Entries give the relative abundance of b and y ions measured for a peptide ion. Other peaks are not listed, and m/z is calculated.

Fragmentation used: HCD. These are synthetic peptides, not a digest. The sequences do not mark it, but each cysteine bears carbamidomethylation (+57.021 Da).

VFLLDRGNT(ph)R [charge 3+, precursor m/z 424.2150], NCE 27
175.119 140 y1
247.144 420 b2
342.153 70 y5^2+
360.228 20 b3
399.666 40 y6^2+
456.208 250 y7^2+
512.750 999 y8^2+
586.285 679 y9^2+

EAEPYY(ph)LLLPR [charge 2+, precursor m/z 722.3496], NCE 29
175.119 20 y1
201.087 70 b2
272.172 220 y2
330.130 30 b3
385.256 110 y3
498.340 50 y4
509.262 30 y7^2+
557.788 999 y8^2+
611.424 70 y5
854.454 100 y6
1017.517 70 y7
1114.570 380 y8
1243.612 10 y9

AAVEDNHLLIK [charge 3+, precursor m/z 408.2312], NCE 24
143.081 310 b2
147.113 210 y1
242.150 30 b3
260.197 90 y2
369.237 70 y6^2+
373.281 60 y3
426.751 150 y7^2+
486.365 50 y4
491.272 539 y8^2+
540.806 999 y9^2+
576.325 320 y10^2+
623.424 40 y5
737.467 50 y6
852.494 200 y7
981.536 160 y8

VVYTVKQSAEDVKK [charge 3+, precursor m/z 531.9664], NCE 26
147.113 10 y1
199.144 190 b2
374.276 20 y3
489.303 10 y4
516.788 30 y9^2+
566.322 40 y10^2+
616.846 110 y11^2+
618.346 20 y5
689.383 80 y6
698.378 999 y12^2+
747.912 110 y13^2+
776.415 20 y7
904.473 10 y8